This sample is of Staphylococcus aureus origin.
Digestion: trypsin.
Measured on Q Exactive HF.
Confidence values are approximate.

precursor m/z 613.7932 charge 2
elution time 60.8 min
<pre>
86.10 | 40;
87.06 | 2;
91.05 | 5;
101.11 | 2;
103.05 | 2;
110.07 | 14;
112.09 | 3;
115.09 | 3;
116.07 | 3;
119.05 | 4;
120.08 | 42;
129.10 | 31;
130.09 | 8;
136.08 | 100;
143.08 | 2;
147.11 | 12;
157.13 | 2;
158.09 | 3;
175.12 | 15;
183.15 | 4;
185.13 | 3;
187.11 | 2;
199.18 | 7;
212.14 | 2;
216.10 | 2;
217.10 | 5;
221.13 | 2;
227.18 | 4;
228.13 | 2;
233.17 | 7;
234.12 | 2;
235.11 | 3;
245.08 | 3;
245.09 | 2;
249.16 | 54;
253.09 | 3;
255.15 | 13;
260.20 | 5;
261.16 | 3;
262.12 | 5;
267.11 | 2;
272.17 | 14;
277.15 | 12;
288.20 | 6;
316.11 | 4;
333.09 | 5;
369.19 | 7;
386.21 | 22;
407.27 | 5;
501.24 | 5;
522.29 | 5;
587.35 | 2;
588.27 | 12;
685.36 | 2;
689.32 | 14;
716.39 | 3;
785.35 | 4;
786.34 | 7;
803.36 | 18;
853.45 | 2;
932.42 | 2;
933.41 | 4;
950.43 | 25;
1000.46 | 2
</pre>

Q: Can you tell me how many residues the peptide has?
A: Length: 10 residues.

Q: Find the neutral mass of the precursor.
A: 1225.572 Da, which is the difference m/z − 1.00728 multiplied by 2.

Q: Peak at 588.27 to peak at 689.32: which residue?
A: Delta = 101.05; match: threonine (T) (residue mass 101.05).

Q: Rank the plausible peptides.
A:
  YLFNTSDNPR: confident

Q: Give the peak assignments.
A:
m/z 86.10: L/I immonium
m/z 87.06: N immonium
m/z 112.09: R-NH3 immonium
m/z 120.08: F immonium
m/z 136.08: Y immonium
m/z 158.09: y1-NH3
m/z 175.12: y1
m/z 216.10: NT internal
m/z 233.17: LF-CO internal
m/z 234.12: FN-CO internal
m/z 249.16: a2
m/z 255.15: y2-NH3
m/z 261.16: LF internal
m/z 262.12: FN internal
m/z 272.17: y2
m/z 277.15: b2
m/z 369.19: y3-NH3
m/z 386.21: y3
m/z 501.24: y4
m/z 588.27: y5
m/z 689.32: y6
m/z 785.35: y7-H2O
m/z 786.34: y7-NH3
m/z 803.36: y7
m/z 932.42: y8-H2O
m/z 933.41: y8-NH3
m/z 950.43: y8

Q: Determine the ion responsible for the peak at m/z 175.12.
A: The peak at m/z 175.12 is assigned to y1, which represents the last residue (R), charge 1+.

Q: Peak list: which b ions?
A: b2.

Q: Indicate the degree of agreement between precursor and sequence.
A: Against the calculated m/z of 613.7937, the error is -0.7 ppm.